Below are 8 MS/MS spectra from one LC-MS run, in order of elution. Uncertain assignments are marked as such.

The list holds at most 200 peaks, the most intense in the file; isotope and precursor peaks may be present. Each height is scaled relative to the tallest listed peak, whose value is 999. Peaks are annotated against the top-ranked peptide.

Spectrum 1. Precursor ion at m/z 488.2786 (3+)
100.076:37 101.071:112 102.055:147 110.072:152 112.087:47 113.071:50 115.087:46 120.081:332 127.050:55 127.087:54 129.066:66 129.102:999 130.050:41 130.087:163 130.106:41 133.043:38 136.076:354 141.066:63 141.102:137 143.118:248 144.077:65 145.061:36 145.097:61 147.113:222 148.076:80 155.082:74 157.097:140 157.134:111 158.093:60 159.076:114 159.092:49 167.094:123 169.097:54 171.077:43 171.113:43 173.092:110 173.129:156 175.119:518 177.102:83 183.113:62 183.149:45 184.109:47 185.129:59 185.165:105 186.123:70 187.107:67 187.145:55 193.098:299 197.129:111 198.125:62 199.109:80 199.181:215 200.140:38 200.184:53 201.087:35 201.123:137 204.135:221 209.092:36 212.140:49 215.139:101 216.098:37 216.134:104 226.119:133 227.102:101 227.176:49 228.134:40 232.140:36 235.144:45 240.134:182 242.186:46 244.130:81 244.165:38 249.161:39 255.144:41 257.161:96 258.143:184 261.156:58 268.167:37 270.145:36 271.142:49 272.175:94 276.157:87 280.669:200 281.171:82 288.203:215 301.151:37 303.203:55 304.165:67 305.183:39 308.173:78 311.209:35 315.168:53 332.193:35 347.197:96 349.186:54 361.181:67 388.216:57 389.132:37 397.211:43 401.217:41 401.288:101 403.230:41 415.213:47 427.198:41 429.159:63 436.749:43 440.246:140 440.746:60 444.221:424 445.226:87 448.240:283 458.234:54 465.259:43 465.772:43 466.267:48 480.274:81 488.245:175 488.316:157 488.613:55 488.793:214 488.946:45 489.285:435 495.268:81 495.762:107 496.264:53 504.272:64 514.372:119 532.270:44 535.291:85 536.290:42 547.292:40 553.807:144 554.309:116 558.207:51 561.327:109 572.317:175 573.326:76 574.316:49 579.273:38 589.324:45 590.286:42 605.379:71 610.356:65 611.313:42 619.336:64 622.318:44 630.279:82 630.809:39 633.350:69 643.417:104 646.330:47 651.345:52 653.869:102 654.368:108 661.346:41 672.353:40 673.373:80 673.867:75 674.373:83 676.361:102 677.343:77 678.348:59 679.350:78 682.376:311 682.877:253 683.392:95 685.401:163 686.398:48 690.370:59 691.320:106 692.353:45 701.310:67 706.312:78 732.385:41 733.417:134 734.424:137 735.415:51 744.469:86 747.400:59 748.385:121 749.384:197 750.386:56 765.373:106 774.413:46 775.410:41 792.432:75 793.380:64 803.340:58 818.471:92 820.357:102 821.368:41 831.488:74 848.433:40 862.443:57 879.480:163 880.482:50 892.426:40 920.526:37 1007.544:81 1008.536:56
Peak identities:
101.071 immonium Q
110.072 immonium H
112.087 immonium R-NH3
129.102 a2
130.106 a2 M+1
157.097 b2
158.093 y1-NH3
175.119 y1
216.134 a3
226.119 b3-H2O
244.130 b3
427.198 y4-NH3
440.246 y7 2+
440.746 y7 2+ M+1
444.221 y4
445.226 y4 M+1
495.268 y8-H2O 2+
495.762 y8-NH3 2+
496.264 y8-NH3 2+ M+1
504.272 y8 2+
553.807 y9 2+
554.309 y9 2+ M+1
572.317 y5
573.326 y5 M+1
610.356 y10 2+
653.869 y11 2+
654.368 y11 2+ M+1
673.373 y12-H2O 2+
682.376 y12 2+
682.877 y12 2+ M+1
685.401 y6
686.398 y6 M+1
879.480 y7
880.482 y7 M+1
1007.544 y8
Match: VGSLVQH[Carbamidomethyl]LKPGDR - probable, 90%
Mods: carbamidomethylation on H7; Chemical formula: C63H107N21O19; Mass error: +6.0 ppm; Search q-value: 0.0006; Protein match: Sorbitol dehydrogenase (SORD, A0A9L0SY64); Protein's organism: Equus caballus; Observed mass: 1461.814 Da

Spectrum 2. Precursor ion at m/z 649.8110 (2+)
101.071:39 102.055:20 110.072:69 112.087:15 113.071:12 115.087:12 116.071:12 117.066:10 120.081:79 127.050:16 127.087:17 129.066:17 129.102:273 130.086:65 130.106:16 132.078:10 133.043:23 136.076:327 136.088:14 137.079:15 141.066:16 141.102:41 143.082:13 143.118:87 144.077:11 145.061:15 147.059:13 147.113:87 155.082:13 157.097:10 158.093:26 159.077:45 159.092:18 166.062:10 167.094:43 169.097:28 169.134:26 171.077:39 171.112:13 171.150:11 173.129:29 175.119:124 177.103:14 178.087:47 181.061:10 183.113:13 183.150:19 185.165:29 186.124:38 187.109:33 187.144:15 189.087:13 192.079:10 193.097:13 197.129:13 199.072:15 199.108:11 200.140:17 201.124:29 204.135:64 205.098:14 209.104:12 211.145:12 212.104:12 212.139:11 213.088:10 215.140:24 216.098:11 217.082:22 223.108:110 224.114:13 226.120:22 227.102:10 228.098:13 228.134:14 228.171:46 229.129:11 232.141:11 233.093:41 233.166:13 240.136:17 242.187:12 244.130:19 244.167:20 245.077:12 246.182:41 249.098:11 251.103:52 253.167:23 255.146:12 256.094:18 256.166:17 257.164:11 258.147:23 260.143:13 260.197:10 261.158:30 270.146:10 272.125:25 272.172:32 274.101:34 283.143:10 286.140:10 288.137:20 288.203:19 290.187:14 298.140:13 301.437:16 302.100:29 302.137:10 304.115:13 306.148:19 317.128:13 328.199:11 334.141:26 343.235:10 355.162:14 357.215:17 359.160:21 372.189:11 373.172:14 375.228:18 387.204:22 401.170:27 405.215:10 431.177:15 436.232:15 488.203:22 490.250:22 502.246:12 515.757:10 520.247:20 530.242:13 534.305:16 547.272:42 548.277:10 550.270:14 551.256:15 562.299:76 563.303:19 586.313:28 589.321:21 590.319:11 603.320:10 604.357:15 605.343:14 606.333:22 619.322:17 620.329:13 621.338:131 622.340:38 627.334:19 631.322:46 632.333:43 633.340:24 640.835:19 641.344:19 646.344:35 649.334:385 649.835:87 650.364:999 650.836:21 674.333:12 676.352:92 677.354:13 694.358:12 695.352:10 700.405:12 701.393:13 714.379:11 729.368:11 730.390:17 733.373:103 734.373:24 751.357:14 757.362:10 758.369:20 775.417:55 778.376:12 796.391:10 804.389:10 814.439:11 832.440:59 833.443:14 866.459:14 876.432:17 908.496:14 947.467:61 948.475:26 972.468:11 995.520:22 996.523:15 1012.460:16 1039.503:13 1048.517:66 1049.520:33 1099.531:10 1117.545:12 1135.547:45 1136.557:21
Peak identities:
102.055 immonium E
129.102 y1-H2O
130.086 y1-NH3
130.106 y1-H2O M+1
136.076 immonium Y
137.079 immonium Y M+1
147.113 y1
223.108 a2
224.114 a2 M+1
228.171 y2-H2O
233.093 b2-H2O
246.182 y2
251.103 b2
302.137 internal DVS
304.115 internal STD
334.141 b3-H2O
357.215 y3-H2O
375.228 y3
401.170 internal VD[Carbamidomethyl]E
488.203 internal SVD[Carbamidomethyl]E
515.757 y9-H2O 2+
530.242 y4-NH3
547.272 y4
548.277 y4 M+1
646.344 y5
733.373 y6
734.373 y6 M+1
814.439 y7-H2O
832.440 y7
833.443 y7 M+1
947.467 y8
948.475 y8 M+1
1048.517 y9
1049.520 y9 M+1
1117.545 y10-H2O
1135.547 y10
1136.557 y10 M+1
Match: YSTDVSVD[Carbamidomethyl]EVK - uncertain, 45%; YSTD[Carbamidomethyl]VSVDEVK - outside chance, 25%; anything else - outside chance, 30%
These differ only in where the modification sits.
Observed mass: 1297.607 Da

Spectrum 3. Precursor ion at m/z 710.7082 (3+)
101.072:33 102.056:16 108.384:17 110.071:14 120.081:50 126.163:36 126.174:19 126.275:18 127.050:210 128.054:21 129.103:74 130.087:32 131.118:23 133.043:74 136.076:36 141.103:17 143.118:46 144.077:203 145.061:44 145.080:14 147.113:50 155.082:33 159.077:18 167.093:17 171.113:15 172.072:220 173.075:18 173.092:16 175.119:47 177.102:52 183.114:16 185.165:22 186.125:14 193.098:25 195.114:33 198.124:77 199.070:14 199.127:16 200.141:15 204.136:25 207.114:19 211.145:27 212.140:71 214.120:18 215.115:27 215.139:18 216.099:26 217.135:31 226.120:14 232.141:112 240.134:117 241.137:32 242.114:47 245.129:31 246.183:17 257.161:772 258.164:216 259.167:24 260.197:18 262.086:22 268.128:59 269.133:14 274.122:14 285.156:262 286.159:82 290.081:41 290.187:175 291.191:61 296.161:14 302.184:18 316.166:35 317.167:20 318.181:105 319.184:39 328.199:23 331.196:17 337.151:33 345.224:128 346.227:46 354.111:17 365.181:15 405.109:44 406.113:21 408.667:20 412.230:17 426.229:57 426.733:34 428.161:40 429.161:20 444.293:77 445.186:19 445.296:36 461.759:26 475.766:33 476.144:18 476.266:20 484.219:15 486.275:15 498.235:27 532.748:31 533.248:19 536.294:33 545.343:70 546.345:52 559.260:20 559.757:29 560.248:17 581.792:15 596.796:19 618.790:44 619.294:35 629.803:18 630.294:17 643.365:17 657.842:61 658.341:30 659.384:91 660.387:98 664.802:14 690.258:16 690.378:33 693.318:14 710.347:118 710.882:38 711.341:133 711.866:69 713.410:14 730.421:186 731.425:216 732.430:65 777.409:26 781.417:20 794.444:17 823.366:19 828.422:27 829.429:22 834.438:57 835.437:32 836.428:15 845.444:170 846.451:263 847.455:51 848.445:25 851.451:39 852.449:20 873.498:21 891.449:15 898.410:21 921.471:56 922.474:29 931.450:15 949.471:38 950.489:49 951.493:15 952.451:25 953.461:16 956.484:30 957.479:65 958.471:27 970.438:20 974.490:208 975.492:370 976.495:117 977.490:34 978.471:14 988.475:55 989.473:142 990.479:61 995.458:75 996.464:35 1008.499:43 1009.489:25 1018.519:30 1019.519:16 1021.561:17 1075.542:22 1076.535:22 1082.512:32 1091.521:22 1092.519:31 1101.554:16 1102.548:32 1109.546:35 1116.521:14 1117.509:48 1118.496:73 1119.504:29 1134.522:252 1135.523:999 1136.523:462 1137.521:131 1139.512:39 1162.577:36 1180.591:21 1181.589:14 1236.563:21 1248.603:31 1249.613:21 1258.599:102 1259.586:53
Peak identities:
102.056 immonium E
110.071 immonium H
120.081 immonium F
129.103 y1-H2O
130.087 y1-NH3
147.113 y1
260.197 y2
426.229 b7 2+
426.733 b7 2+ M+1
475.766 b8 2+
476.266 b8 2+ M+1
536.294 b4
581.792 y12-H2O 2+
690.378 y6
777.409 y7
834.438 y8
835.437 y8 M+1
851.451 b7
852.449 b7 M+1
921.471 y9
922.474 y9 M+1
1008.499 y10
1021.561 b9
1091.521 y11-H2O
1092.519 y11-NH3
1109.546 y11
1162.577 y12-H2O
1180.591 y12
1181.589 y12 M+1
Match: KH[Carbamidomethyl]NVPFAVATSSGSGPFELK - outside chance, 35%; anything else - favoured, 65%
Observed mass: 2129.103 Da

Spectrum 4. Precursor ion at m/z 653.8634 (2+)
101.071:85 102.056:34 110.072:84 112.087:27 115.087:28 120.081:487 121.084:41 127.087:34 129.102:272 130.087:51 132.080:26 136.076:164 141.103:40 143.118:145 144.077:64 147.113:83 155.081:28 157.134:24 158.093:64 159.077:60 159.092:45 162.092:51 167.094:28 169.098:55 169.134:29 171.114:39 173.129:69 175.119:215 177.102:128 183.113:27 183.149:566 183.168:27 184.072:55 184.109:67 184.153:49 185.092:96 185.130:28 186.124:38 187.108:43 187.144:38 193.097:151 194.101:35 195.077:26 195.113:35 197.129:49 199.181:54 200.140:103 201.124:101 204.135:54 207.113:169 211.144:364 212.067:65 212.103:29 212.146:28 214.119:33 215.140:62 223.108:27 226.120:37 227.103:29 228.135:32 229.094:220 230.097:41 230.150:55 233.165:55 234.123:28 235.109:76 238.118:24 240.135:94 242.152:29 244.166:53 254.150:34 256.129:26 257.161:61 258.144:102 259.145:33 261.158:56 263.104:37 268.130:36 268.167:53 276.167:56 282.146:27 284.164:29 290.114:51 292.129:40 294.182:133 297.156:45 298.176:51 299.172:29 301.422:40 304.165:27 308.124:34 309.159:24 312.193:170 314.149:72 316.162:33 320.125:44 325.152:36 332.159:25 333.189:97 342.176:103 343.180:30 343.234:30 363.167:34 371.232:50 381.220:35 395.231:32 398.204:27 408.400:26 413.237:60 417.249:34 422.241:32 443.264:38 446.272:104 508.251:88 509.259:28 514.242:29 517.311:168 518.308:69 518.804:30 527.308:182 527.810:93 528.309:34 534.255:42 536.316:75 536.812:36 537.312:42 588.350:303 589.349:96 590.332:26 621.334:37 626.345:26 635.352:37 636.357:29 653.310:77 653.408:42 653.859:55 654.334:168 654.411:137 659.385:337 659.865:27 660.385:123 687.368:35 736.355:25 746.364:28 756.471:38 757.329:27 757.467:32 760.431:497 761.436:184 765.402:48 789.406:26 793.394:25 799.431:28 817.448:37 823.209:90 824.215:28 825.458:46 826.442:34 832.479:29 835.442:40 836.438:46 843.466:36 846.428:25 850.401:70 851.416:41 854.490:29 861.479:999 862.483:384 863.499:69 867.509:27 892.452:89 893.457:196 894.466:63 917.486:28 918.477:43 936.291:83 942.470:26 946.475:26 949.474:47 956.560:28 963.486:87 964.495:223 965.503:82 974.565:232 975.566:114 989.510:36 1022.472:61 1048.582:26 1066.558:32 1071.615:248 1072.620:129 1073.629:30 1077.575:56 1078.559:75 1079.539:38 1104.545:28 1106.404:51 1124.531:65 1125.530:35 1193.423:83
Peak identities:
112.087 immonium R-NH3
120.081 immonium F
121.084 immonium F M+1
158.093 y1-NH3
175.119 y1
207.113 a2
214.119 internal AAA
235.109 b2
242.152 internal ALG
276.167 y2
294.182 internal PLT-H2O
298.176 internal SPL
304.165 a3
312.193 internal PLT
314.149 b3-H2O
316.162 y3-NH3
332.159 b3
333.189 y3
422.241 y9-H2O 2+
446.272 y4
517.311 y5
527.308 y11-H2O 2+
527.810 y11-H2O 2+ M+1
528.309 y11-H2O 2+ M+2
536.316 y11 2+
588.350 y6
589.349 y6 M+1
659.385 y7
660.385 y7 M+1
760.431 y8
761.436 y8 M+1
843.466 y9-H2O
861.479 y9
862.483 y9 M+1
956.560 y10-H2O
974.565 y10
975.566 y10 M+1
1071.615 y11
1072.620 y11 M+1
1073.629 y11 M+2
Match: FSPLTTAAALGTR via the M+1 peak - secure, 99%
Mods: none; Chemical formula: C58H96N16O18; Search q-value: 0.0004; Protein match: Pyridoxal-dependent decarboxylase domain-containing protein 1 (PDXDC1, A0A3Q2LMA8); Protein's organism: Equus caballus; Observed mass: 1305.712 Da (M+1 peak)

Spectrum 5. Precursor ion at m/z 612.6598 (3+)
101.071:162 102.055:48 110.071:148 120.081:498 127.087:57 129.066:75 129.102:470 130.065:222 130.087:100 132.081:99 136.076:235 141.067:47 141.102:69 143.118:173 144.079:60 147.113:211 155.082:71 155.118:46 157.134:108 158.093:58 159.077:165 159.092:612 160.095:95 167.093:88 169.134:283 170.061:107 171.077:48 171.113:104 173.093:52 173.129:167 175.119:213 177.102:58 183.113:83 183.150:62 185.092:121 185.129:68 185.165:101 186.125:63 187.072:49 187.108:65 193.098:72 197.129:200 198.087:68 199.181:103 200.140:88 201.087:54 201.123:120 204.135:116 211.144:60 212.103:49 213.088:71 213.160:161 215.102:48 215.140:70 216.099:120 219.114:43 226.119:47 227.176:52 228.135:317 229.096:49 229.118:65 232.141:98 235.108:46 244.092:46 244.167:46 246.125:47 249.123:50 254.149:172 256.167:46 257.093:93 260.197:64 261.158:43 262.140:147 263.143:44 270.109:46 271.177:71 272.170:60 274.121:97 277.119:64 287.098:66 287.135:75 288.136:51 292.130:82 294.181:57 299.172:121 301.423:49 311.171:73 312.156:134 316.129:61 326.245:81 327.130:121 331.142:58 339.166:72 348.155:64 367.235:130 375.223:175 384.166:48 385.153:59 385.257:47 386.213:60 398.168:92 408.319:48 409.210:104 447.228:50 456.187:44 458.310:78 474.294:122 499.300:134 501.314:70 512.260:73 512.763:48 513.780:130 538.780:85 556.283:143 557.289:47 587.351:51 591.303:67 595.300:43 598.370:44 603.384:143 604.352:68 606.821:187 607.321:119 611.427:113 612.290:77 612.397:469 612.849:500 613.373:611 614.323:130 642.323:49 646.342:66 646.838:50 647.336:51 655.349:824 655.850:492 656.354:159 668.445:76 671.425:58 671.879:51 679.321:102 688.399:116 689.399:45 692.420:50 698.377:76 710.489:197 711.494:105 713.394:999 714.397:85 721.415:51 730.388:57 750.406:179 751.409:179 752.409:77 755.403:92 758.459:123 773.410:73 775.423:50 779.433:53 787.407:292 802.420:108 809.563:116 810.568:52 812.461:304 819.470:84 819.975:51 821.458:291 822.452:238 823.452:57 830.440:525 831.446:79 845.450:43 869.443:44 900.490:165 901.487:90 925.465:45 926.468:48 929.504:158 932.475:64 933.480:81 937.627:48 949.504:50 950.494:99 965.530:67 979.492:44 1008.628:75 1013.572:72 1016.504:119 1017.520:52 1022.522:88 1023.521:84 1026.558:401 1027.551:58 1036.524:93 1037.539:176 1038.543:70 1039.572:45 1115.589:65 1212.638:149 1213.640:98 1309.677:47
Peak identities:
101.071 a2
110.071 immonium H
120.081 immonium F
129.066 b2
129.102 y1-H2O
130.087 y1-NH3
147.113 y1
173.093 y3-NH3 2+
200.140 a3
228.135 b3
271.177 a4
294.181 internal PPV
299.172 b4
312.156 internal PVD
409.210 internal DPPV
556.283 y4
557.289 y4 M+1
606.821 y10 2+
607.321 y10 2+ M+1
646.342 y11-H2O 2+
646.838 y11-H2O 2+ M+1
647.336 y11-H2O 2+ M+2
655.349 y5
656.354 y5 M+1
802.420 y6
845.450 y15-H2O 2+
1016.504 y8
1115.589 y9
1212.638 y10
1213.640 y10 M+1
1309.677 y11
Match: AGVALDPPVDVFVH[Carbamidomethyl]QSK - favoured, 70%; anything else - outside chance, 30%
Observed mass: 1834.958 Da

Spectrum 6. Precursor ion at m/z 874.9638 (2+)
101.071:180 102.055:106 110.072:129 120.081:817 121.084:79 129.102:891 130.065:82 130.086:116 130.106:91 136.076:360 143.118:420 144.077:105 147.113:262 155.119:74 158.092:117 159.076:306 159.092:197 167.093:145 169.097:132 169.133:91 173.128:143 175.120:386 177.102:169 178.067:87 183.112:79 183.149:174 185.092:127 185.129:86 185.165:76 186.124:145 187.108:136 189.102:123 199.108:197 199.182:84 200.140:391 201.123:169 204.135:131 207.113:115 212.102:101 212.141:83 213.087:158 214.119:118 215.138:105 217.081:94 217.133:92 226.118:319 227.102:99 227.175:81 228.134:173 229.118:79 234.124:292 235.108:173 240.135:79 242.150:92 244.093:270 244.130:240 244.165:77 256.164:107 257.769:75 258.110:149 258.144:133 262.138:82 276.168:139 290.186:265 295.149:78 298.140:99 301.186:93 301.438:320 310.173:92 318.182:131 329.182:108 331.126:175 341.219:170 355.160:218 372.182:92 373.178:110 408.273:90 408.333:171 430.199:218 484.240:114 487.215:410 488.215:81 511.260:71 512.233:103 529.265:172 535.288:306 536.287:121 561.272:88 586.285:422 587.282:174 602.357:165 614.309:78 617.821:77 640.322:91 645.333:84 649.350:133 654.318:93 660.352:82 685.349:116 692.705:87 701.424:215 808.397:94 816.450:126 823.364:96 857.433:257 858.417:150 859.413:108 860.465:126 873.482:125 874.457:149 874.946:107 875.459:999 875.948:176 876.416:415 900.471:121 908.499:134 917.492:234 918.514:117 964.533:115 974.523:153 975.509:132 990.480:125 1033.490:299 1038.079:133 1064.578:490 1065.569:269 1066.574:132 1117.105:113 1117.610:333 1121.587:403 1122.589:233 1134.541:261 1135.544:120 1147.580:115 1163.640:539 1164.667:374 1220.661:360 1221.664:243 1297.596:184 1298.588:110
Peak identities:
102.055 immonium E
120.081 immonium F
121.084 immonium F M+1
129.102 a1
130.106 a1 M+1
158.092 y1-NH3
175.120 y1
226.118 b2-H2O
244.130 b2
331.126 internal SEN
355.160 b3-H2O
373.178 b3
487.215 b4
488.215 b4 M+1
586.285 b5
602.357 y5
685.349 b6
701.424 y6
816.450 y7
900.471 y8-NH3
917.492 y8
1064.578 y9
1147.580 b10
1163.640 y10
Match: [Carbamidomethyl]-VSENVVFTDVNSILR - favoured, 70%; anything else - outside chance, 30%
Observed mass: 1747.913 Da

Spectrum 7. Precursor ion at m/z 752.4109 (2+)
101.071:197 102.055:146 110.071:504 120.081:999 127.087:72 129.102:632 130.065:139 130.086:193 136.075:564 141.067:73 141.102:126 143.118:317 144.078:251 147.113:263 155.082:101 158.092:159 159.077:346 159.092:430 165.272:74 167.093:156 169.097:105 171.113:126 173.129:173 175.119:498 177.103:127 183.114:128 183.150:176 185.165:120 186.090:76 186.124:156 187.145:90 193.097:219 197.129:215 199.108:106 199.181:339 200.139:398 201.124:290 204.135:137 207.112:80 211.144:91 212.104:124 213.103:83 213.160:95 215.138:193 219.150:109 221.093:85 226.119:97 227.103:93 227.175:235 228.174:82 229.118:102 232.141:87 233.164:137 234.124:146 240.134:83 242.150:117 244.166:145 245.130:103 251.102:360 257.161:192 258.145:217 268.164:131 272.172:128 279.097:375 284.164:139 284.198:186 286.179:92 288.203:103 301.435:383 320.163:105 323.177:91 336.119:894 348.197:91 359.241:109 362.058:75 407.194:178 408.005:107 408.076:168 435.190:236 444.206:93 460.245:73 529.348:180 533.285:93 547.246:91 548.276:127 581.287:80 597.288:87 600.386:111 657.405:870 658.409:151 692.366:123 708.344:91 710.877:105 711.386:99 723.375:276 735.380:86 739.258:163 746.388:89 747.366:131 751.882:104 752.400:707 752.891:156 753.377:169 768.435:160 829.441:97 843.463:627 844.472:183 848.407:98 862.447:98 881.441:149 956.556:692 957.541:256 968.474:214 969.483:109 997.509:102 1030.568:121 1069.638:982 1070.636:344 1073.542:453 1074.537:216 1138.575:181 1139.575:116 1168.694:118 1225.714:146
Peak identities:
136.075 immonium Y
158.092 y1-NH3
175.119 y1
242.150 internal AGL
251.102 a2
279.097 b2
288.203 y2
320.163 internal YGV
336.119 b3
359.241 y3
407.194 a4
435.190 b4
529.348 y5
548.276 b5
600.386 y6
657.405 y7
658.409 y7 M+1
843.463 y8
844.472 y8 M+1
956.556 y9
1069.638 y10
1070.636 y10 M+1
1168.694 y11
1225.714 y12
Match: DYGVLLE[Carbamidomethyl]GAGLALR - probable, 90%
Mods: carbamidomethylation on E7; Chemical formula: C67H110N18O21; Mass error: -1.4 ppm; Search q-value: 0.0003; Observed mass: 1502.807 Da

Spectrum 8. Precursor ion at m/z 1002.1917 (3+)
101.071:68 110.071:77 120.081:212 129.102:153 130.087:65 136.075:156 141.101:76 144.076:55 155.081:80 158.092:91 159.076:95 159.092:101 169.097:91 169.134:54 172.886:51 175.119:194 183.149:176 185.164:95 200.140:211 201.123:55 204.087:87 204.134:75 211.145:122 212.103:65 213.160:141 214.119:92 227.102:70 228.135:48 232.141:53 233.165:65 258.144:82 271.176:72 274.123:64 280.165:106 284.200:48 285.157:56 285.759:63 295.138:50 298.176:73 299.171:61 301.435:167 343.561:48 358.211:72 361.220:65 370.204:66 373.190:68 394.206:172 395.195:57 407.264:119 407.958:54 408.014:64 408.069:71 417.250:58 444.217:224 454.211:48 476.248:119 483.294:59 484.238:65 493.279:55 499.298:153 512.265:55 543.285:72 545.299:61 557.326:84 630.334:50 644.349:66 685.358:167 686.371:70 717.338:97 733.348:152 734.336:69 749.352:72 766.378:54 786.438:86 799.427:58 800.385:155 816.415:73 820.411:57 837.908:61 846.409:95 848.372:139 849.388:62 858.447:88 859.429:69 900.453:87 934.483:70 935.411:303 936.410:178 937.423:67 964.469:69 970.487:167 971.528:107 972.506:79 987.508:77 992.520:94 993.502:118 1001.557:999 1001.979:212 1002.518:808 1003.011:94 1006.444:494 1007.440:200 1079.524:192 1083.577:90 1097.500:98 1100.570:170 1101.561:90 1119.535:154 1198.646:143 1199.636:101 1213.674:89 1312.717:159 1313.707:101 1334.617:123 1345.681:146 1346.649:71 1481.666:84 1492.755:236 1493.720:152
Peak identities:
101.071 immonium Q
120.081 immonium F
158.092 y1-NH3
175.119 y1
185.164 a2
213.160 b2
299.171 internal NLA
358.211 internal PLF
361.220 y3
476.248 y4
733.348 y6
837.908 y15-NH3 2+
846.409 y15 2+
848.372 y7
935.411 y8
936.410 y8 M+1
971.528 b9
1006.444 y9
1007.440 y9 M+1
1083.577 b10-NH3
1100.570 b10
1119.535 y10
1213.674 b11
1312.717 b12
1334.617 y12
1481.666 y13
Match: VLELDSVKSEIVPLFTNLASDEQDSVR via the M+1 peak - secure, 99%
Mods: none; Chemical formula: C131H215N33O47; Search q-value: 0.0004; Protein match: Protein phosphatase 2 scaffold subunit Abeta (PPP2R1B, A0A3Q2I7U7); Protein's organism: Equus caballus; Observed mass: 3003.553 Da (M+1 peak)

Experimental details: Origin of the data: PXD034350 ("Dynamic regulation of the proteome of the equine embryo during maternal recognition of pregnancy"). Organism(s): Equus caballus. Conditions of this sample: material: embryo (conceptus). Proteins were subjected to digestion with trypsin. Recorded with HCD fragmentation (instrument: Q Exactive HF).